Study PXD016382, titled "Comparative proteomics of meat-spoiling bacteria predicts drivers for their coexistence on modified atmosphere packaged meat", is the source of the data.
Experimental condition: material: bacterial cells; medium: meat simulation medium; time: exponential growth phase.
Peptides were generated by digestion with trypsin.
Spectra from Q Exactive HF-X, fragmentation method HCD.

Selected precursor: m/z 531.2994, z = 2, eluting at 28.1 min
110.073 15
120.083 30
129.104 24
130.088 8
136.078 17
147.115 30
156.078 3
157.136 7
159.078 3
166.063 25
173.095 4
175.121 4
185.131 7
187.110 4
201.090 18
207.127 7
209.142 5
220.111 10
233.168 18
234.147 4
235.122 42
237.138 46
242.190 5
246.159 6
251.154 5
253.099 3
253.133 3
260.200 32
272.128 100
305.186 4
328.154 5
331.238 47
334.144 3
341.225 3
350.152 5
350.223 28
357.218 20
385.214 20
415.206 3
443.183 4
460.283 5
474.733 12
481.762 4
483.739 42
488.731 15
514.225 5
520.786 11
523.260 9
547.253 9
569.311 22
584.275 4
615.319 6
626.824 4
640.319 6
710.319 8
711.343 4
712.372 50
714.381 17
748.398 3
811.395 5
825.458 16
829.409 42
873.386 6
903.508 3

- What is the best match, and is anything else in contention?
  VHLPPNEAGK (almost certain, 99%)

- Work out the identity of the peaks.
  147.115 -> y(1) | 615.319 -> y(6) | 712.372 -> y(7) | 825.458 -> y(8) | 481.762 -> y(9)^2 | 237.138 -> b(2) | 350.223 -> b(3) | 129.104 -> y(1)-H2O | 130.088 -> y(1)-NH3 | 187.110 -> y(2)-NH3 | 209.142 -> a(2) | 110.073 -> immonium H

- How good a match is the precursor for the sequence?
  Computed m/z 531.2905, giving +16.7 ppm error.

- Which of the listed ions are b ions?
  b2 and b3.

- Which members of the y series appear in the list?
  y1, y6, y7, y8 and y9.